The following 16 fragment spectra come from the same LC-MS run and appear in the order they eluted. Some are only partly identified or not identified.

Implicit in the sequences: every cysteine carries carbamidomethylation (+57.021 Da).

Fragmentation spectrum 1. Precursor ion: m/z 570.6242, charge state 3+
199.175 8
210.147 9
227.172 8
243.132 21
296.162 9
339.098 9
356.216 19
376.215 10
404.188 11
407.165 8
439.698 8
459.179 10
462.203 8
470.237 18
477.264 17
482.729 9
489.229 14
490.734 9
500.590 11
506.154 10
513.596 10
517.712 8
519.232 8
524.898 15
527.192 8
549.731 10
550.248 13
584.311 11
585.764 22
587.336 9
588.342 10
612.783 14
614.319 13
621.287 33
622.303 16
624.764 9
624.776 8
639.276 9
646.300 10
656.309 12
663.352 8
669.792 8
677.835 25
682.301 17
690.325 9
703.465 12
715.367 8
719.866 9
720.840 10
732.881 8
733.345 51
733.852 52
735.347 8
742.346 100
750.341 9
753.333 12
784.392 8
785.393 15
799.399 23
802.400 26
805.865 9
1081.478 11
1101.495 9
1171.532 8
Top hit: IIEIAACHSTHTSAAK - 99%
Bond coverage: 11 of 15
Stretches of unproven order: S13-K16
Explained peaks: b2 (227.172); IE internal (243.132); b3 (356.216); y4 (376.215); y9 2+ (470.237); y5 (477.264); y10 2+ (550.248); y11 2+ (585.764); y12-NH3 2+ (612.783); y6 (614.319); y12 2+ (621.287); y13 2+ (677.835); y7 (715.367); y14-H2O 2+ (733.345); y14-H2O 2+ isotope (733.852); y14 2+ (742.346); y8-H2O (784.392); y8 (802.400); y10-H2O (1081.478)

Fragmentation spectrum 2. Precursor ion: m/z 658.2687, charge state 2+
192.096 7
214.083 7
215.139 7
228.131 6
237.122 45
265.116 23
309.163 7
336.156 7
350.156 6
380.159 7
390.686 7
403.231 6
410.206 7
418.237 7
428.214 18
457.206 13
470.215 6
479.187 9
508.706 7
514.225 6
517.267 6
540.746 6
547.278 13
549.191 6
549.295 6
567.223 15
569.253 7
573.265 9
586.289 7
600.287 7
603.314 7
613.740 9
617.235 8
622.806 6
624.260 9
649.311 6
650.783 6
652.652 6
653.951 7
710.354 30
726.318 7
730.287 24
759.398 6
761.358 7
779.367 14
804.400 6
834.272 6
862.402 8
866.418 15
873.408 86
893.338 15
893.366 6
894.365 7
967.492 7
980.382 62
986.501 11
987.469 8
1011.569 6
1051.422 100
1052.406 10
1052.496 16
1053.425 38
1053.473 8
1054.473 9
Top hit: TYASYYCMEK - 99%
Bond coverage: 4 of 9
Stretches of unproven order: T1-Y2, S4-Y5, C7-K10
Explained peaks: a2 (237.122); b2 (265.116); b3 (336.156); y4 (567.223); y5 (730.287); y7 (980.382); y8 (1051.422)

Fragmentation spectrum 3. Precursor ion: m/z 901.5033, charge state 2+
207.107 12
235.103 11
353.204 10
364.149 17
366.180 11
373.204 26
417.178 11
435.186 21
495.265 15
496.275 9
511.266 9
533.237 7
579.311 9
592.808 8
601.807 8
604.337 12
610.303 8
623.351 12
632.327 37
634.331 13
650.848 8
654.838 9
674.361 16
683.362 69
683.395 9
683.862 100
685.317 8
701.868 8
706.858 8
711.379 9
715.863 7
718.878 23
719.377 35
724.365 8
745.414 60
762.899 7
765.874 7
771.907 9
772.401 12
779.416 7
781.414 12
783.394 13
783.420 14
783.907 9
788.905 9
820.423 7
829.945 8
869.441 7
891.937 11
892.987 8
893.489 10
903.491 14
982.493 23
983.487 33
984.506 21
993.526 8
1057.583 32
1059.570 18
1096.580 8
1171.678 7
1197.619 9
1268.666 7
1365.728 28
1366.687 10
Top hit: ILMHHIPEQTTQLLK - 90%
Bond coverage: 4 of 14
Stretches of unproven order: I1-H4, P7-L13, L14-K15
Explained peaks: b4 (495.265); a5 (604.337); b5 (632.327); b12-NH3 2+ (706.858); b6 (745.414); b13-H2O 2+ (762.899); b13 2+ (771.907); y13-H2O 2+ (779.416); precursor-NH3 2+ (892.987); precursor-NH3 2+ isotope (893.489); y9 (1057.583)
Probably mixed in: SFEAPATINSASLHPEK/2 at m/z 899.95, with b3 (364.149); y3 (373.204); b4 (435.186); y5 (623.351); y7 (781.414); y9 (982.493)

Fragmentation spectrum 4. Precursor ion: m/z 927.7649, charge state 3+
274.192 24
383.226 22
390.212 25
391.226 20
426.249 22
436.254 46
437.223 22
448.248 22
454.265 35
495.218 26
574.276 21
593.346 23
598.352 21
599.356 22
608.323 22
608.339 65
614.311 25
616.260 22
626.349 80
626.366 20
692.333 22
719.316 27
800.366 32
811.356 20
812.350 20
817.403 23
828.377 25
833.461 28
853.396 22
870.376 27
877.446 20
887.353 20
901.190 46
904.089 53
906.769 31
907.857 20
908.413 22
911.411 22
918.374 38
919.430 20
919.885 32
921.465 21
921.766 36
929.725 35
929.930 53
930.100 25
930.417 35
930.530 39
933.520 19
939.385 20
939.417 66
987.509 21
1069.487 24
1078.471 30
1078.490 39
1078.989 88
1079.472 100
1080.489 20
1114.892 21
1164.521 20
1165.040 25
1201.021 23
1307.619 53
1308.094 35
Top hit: APLTATAPQLDDEEMYSAHM[Oxidation]PAHLR - 45%; else APLTATAPQLDDEEM[Oxidation]YSAHMPAHLR - 10%
Too few site-determining ions to place the modification firmly.
Explained peaks under the best match: b4 (383.226); b5-H2O (436.254); b5 (454.265); y5 (593.346); a7 (598.352); b7-H2O (608.339); b7 (626.349); b9-H2O (833.461); y7 (877.446); y24 3+ (904.089); precursor-H2O 3+ (921.766); y18-H2O 2+ (1069.487); y18 2+ (1078.471); y20 2+ (1164.521)

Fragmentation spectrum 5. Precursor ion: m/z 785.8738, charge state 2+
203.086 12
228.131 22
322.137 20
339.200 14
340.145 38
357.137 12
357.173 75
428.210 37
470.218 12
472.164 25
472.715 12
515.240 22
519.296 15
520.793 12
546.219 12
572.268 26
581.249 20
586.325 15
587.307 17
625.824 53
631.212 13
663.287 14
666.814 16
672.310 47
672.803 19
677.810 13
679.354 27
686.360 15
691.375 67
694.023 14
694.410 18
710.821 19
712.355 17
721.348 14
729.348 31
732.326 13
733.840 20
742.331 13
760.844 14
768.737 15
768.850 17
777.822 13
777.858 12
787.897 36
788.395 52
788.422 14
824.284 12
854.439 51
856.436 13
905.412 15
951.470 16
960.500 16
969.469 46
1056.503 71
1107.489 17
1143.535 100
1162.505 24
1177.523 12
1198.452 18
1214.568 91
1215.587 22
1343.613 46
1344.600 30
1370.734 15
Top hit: NLEASSDYCSALLK - 99%
Bond coverage: 8 of 13
Stretches of unproven order: N1-L2, C9-A11, L12-K14
Explained peaks: b2 (228.131); b3-NH3 (340.145); b3 (357.173); b4 (428.210); b5 (515.240); y10 2+ (572.268); y12 2+ (672.310); y6 (691.375); y7 (854.439); y8-H2O (951.470); y8 (969.469); y9 (1056.503); y10 (1143.535); b11 (1198.452); y11 (1214.568); y12 (1343.613)

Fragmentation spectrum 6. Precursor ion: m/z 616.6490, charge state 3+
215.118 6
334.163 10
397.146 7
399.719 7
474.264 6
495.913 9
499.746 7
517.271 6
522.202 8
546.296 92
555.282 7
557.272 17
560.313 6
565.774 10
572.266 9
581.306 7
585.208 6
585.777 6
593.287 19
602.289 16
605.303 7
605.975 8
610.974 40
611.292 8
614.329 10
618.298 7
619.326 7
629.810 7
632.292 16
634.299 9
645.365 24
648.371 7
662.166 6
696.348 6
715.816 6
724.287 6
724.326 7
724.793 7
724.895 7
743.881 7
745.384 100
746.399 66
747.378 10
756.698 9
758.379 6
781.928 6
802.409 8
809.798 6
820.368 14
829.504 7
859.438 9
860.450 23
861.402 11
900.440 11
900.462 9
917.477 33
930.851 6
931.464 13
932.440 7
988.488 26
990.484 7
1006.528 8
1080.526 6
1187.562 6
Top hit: KPQYDIWGNTVNVASR - 99%
Bond coverage: 8 of 15
Stretches of unproven order: K1-Y4, N9-T10, N12-V13, A14-R16
Explained peaks: b4 (517.271); y5 (546.296); b10-H2O 2+ (593.287); b10 2+ (602.289); precursor-NH3 3+ (610.974); b5 (632.292); y6 (645.365); b6 (745.384); b13 2+ (758.379); y8 (860.450); y9-NH3 (900.462); y9 (917.477); b7 (931.464); b8 (988.488)

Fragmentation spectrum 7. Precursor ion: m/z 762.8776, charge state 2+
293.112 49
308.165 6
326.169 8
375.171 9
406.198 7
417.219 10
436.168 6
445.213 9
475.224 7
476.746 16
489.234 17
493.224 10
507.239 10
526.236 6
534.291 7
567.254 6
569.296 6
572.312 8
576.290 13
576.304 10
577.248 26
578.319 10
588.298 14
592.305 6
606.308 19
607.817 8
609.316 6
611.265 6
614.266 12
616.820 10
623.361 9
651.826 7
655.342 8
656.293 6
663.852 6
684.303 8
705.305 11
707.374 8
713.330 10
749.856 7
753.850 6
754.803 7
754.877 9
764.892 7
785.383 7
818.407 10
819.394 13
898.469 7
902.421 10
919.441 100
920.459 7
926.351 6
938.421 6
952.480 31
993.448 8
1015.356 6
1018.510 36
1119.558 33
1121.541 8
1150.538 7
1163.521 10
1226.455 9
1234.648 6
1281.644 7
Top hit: YEITVTLQCAGNR - 99%
Bond coverage: 8 of 12
Stretches of unproven order: Y1-E2, A10-R13
Explained peaks: b2 (293.112); b3 (406.198); y4 (417.219); b4-H2O (489.234); b4 (507.239); y5 (577.248); a5 (578.319); b5-H2O (588.298); b5 (606.308); y11-H2O 2+ (607.817); y11 2+ (616.820); y6 (705.305); b6 (707.374); y7 (818.407); y8-NH3 (902.421); y8 (919.441); y9 (1018.510); y10 (1119.558)

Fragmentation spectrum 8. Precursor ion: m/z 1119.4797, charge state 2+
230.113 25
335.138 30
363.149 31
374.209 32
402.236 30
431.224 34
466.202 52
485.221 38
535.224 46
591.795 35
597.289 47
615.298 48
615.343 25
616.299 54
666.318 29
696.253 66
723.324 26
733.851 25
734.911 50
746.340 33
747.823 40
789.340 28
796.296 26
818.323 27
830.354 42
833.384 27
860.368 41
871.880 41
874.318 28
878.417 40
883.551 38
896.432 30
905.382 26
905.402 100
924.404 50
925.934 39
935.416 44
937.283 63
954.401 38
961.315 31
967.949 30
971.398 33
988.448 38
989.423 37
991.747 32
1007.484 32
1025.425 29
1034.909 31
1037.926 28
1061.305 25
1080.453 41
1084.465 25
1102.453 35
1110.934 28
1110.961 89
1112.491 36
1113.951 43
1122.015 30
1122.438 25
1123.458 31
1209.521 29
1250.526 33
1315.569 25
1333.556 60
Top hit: AVETDVMNQETDPLCAECR - 90%
Bond coverage: 6 of 18
Stretches of unproven order: A1-V6, E10-D12, P13-C15, A16-R19
Explained peaks: y4 (535.224); b6-H2O (597.289); b6 (615.298); b7 (746.340); b8 (860.368); y7 (905.402); b9-NH3 (971.398); b9 (988.448); y17-H2O 2+ (1025.425); precursor-NH3 2+ (1110.961); y10 (1250.526); b12-H2O (1315.569); b12 (1333.556)

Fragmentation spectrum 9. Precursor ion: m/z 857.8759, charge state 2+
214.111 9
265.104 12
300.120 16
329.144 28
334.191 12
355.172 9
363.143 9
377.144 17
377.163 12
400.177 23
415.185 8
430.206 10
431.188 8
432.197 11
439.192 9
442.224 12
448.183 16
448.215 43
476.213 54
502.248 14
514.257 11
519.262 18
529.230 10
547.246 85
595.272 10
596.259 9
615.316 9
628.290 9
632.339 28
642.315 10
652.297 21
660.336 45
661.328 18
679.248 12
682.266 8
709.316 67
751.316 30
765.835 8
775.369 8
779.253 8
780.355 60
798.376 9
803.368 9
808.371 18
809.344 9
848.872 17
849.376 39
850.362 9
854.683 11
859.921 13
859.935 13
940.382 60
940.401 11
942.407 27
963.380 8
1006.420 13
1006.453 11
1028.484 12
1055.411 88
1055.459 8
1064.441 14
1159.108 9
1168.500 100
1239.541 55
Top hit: GGVDFALDCAGGSETMK - 99%
Bond coverage: 10 of 16
Stretches of unproven order: G1-V3, S13-K17
Explained peaks: b4 (329.144); a5 (448.215); b5 (476.213); b6-H2O (529.230); b6 (547.246); y5 (595.272); a7 (632.339); b7-H2O (642.315); y6 (652.297); b7 (660.336); y7 (709.316); y14 2+ (751.316); b8 (775.369); y8 (780.355); precursor-H2O 2+ (848.872); y9 (940.382); b10 (1006.420); y10 (1055.411); y11 (1168.500); y12 (1239.541)

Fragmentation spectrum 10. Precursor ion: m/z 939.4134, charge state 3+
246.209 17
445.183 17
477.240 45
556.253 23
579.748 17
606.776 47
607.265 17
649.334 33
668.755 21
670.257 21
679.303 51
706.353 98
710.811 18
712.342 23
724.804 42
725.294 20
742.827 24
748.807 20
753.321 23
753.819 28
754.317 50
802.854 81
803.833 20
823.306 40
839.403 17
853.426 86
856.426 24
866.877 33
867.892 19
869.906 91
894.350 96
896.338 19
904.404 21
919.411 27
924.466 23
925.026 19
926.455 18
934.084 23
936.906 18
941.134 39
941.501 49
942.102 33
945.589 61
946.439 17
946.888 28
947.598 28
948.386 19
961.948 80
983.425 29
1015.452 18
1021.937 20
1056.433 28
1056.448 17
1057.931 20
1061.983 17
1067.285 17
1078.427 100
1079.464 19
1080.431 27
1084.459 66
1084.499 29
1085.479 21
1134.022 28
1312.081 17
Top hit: HQGPCDQAPSPCLGVQCAFGATCAVK - 90%
Bond coverage: 12 of 25
Stretches of unproven order: H1-Q7, P9-S10, P11-L13, A21-T22, C23-K26
Explained peaks: GVQC internal (445.183); y4 (477.240); y11 2+ (606.776); y6 (649.334); y7 (706.353); b13 2+ (724.804); b14 2+ (753.321); b14 2+ isotope (753.819); b14 2+ 2nd isotope (754.317); b15 2+ (802.854); b7 (823.306); y8 (853.426); b16 2+ (866.877); y16 2+ (869.906); b8 (894.350); y17-H2O 2+ (904.404); y9 (924.466); b17 2+ (946.888); y18 2+ (961.948); b10 (1078.427); b20 2+ (1084.459); y10 (1084.499)

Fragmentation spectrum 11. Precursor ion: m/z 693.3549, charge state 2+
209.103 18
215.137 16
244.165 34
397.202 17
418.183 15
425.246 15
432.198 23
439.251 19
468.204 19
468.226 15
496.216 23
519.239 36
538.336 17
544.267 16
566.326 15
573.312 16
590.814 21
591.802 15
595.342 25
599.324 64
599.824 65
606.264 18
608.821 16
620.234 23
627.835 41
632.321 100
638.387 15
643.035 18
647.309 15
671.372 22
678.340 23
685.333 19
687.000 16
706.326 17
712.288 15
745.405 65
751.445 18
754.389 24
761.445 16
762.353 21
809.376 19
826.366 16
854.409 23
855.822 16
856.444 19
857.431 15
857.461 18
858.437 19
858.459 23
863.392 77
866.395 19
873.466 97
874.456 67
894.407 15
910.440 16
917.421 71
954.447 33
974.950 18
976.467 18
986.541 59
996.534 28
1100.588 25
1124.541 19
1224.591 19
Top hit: MGPNLQLIEGDAK - 99%
Bond coverage: 8 of 12
Stretches of unproven order: E9-K13
Explained peaks: b5-NH3 (496.216); y5 (519.239); PNLQL internal (566.326); y11-NH3 2+ (590.814); y11 2+ (599.324); y11 2+ isotope (599.824); y12 2+ (627.835); y6 (632.321); y7 (745.405); b7 (754.389); y8-NH3 (856.444); y8 (873.466); y9 (986.541); y10 (1100.588)
Probably mixed in: KIGDEYFTFITDCKDPK/3 at m/z 693.00, with y2 (244.165); y7 (863.392); b8 (954.447); y8 (976.467); y10 (1224.591)

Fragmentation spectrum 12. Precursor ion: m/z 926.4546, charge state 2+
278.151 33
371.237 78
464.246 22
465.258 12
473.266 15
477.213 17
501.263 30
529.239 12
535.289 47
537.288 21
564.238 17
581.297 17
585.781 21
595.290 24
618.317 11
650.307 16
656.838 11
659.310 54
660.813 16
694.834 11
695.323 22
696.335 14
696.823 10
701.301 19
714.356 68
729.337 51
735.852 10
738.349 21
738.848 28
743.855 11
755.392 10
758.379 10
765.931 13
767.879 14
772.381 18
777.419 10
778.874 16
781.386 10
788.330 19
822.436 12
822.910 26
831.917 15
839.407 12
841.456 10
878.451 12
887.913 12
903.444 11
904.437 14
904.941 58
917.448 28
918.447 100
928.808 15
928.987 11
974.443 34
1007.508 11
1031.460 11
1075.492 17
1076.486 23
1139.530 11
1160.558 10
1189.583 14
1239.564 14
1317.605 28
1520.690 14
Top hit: TIRPMDMETIEASVMK - 99%
Bond coverage: 9 of 15
Stretches of unproven order: T1-R3, P4-D6, I10-E11, M15-K16
Explained peaks: y2 (278.151); b3 (371.237); y4 (464.246); b9-H2O 2+ (529.239); y5 (535.289); b10-H2O 2+ (585.781); b11-H2O 2+ (650.307); b11 2+ (659.310); b12 2+ (694.834); b6 (714.356); b13-H2O 2+ (729.337); b13 2+ (738.349); b13 2+ isotope (738.848); y7 (777.419); b14-H2O 2+ (778.874); y8 (878.451); precursor-H2O 2+ (917.448); b8 (974.443); y9 (1007.508); b9 (1075.492); b11 (1317.605)

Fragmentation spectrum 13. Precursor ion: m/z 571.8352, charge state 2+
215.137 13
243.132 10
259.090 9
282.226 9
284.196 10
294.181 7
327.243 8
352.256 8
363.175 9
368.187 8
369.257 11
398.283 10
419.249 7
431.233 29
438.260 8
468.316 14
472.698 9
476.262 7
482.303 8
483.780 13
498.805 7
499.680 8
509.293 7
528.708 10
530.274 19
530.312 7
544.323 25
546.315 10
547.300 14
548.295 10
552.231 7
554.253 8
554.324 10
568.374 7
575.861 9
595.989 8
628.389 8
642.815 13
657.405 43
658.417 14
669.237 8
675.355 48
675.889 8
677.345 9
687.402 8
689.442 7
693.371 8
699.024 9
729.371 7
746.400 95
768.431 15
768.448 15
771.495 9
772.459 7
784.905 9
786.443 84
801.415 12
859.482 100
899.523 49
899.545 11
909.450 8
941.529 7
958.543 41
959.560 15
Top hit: ALVIAQALGMR - 99%
Bond coverage: 7 of 10
Stretches of unproven order: A1-L2, G9-R11
Explained peaks: b3 (284.196); y3 (363.175); b5 (468.316); y4 (476.262); y5-NH3 (530.274); y5 (547.300); y6 (675.355); y7-NH3 (729.371); y7 (746.400); y8 (859.482); y9-NH3 (941.529); y9 (958.543)

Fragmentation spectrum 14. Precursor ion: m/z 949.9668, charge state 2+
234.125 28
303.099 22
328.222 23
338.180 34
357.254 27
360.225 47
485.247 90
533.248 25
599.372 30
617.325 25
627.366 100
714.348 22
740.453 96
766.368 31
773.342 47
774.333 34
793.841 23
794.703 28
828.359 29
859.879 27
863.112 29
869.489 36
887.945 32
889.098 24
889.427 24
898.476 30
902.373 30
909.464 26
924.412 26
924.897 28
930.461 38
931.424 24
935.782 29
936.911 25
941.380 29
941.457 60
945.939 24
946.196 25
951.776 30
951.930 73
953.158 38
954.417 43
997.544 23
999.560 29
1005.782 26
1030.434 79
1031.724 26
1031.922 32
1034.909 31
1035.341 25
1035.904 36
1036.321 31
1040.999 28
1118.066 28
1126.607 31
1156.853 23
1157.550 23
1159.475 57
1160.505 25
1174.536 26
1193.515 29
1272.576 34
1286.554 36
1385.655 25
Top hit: LALTDILEQEQCFYR - 99%
Bond coverage: 8 of 14
Stretches of unproven order: L1-D5, Q11-C12, Y14-R15
Explained peaks: y2 (338.180); y3 (485.247); a6 (599.372); b6 (627.366); b7 (740.453); y5 (773.342); b8 (869.489); y6 (902.373); precursor-NH3 2+ (941.457); b9 (997.544); y7 (1030.434); b10 (1126.607); y8 (1159.475); y9 (1272.576); y10 (1385.655)

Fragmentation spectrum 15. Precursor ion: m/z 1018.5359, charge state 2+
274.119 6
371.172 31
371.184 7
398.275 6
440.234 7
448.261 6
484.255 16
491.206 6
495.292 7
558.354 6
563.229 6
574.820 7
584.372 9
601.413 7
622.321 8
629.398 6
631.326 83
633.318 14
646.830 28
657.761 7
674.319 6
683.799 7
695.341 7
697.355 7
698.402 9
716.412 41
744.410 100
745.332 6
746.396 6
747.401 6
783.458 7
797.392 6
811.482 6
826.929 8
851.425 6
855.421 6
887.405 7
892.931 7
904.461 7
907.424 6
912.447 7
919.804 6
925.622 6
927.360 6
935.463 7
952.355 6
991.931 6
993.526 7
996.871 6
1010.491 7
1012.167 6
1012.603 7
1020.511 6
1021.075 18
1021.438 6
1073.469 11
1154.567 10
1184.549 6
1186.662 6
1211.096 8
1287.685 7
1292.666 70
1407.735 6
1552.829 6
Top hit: CPLIFLPPVSGTADVFFR - 90%
Bond coverage: 6 of 17
Stretches of unproven order: C1-L3, P7-S10, T12-R18
Explained peaks: b3 (371.172); b4 (484.255); b5 (631.326); y12 2+ (646.830); a6 (716.412); b6 (744.410); y7 (855.421); y8 (912.447); y12 (1292.666); y14 (1552.829)

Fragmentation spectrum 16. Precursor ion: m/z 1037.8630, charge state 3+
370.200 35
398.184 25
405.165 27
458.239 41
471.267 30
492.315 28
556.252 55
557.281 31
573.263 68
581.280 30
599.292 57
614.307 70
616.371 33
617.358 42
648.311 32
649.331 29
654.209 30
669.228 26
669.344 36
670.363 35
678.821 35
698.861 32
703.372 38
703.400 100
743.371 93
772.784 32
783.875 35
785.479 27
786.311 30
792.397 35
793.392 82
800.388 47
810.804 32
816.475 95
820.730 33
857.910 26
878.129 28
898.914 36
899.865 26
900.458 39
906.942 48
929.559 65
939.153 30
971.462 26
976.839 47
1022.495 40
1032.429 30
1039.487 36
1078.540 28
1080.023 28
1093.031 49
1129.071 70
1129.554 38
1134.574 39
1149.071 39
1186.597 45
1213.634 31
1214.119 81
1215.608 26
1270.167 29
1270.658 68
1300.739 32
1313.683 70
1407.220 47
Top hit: ADIWSLGITLIEMAQIEPPHHELNPMR - 60%
Explained peaks: b5 (573.263); y10 2+ (614.307); y11 2+ (678.821); b7 (743.371); y21 2+ (1213.634); y22 2+ (1270.167); y22 2+ isotope (1270.658); y23 2+ (1313.683)

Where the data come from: The sample under study is from Homo sapiens. Proteomic and phosphoproteomic profiling of esophagogastric junction adenocarcinoma tumors and paired normal adjacent tissues from patients. The design supports tumor versus normal adjacent tissue comparisons and comparison of proteomic subtypes among tumors. Sample conditions: material: esophagogastric junction tissue. Digestion enzyme: trypsin. Instrument | autoflex.